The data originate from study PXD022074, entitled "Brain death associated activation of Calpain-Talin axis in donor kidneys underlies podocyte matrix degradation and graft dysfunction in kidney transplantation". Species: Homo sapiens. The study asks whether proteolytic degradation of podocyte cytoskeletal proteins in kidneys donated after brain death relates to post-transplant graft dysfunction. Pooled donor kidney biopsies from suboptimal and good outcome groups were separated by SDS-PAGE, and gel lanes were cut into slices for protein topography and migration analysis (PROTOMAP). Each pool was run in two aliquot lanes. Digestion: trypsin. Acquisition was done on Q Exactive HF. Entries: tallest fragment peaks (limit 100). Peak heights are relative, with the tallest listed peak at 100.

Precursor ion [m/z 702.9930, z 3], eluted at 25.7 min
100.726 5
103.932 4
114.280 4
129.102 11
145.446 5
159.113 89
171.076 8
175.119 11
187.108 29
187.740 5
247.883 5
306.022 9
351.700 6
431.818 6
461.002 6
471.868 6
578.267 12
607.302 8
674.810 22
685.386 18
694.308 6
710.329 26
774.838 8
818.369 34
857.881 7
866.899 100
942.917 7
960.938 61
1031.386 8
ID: SVSTPSEAGSQDSGDGAVGSRR
Certainty: 0.90
Other possibilities: none in contention
Monoisotopic mass: 2105.9574 Da; Mass error: -0.1 ppm; Matched intensity: 78%; Protein match: Isoform 3 of Cytoplasmic dynein 1 intermediate chain 2 (DYNC1I2, Q13409-7); Taxon: Homo sapiens; Precursor neutral mass: 2105.957 Da; Residues the ladder does not order: S1-V2, S3-T4, G9-D15, G16-R21
Peak labels: 175.12 y1 | 351.70 y7^2 | 674.81 y14^2 | 710.33 y15^2 | 774.84 y16^2 | 818.37 y17^2 | 866.90 y18^2 | 960.94 y20^2 | 187.11 b2 | 685.39 y7-17 | 857.88 y18-18^2 | 159.11 a2